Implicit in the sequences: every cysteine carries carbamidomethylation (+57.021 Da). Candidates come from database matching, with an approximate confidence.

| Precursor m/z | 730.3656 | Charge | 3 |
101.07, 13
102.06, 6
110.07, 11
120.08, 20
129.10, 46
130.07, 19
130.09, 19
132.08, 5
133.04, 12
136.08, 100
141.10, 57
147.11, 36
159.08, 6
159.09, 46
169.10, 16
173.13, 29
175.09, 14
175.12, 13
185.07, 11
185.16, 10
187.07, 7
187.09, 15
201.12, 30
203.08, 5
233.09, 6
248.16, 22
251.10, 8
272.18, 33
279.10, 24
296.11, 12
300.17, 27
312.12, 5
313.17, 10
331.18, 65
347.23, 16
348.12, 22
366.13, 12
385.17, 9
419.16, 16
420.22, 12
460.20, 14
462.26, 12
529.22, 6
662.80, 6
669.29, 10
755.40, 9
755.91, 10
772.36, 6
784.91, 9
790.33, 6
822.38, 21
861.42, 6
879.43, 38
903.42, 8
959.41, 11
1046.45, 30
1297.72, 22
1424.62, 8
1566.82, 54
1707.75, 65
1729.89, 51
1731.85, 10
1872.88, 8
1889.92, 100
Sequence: IWCYGPDNRGPNVVVDVTK
Assignment confidence: 0.99
Competing matches: none close
Molecular formula: C97H149N27O29S
Monoisotopic mass: 2188.0735 Da
Error: +0.7 ppm
Intensity explained: 50%
Bonds covered: 9 of 18
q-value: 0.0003
Organism: Trypanosoma brucei
Neutral mass: 2188.075 Da
Ion assignments:
y1-H2O: 129.10
y1-NH3: 130.09
immonium C(cam): 133.04
immonium Y: 136.08
y1: 147.11
immonium W: 159.09
int VT-CO: 173.13
int VT: 201.12
y2: 248.16
a2: 272.18
b2: 300.17
y3: 347.23
b3: 460.20
y4: 462.26
y14 2+: 755.40
y12: 1297.72
y15: 1566.82
y16: 1729.89
y17-NH3: 1872.88
y17: 1889.92

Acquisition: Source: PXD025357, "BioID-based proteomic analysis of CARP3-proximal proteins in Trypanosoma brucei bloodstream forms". Sample organism: Trypanosoma brucei. Sample conditions: material: cells; time: bloodstream form. The digest was prepared with trypsin. The instrument used was Q Exactive. Peaks come from MaxQuant's processed lists, in which most multiply charged fragments are given as 1+.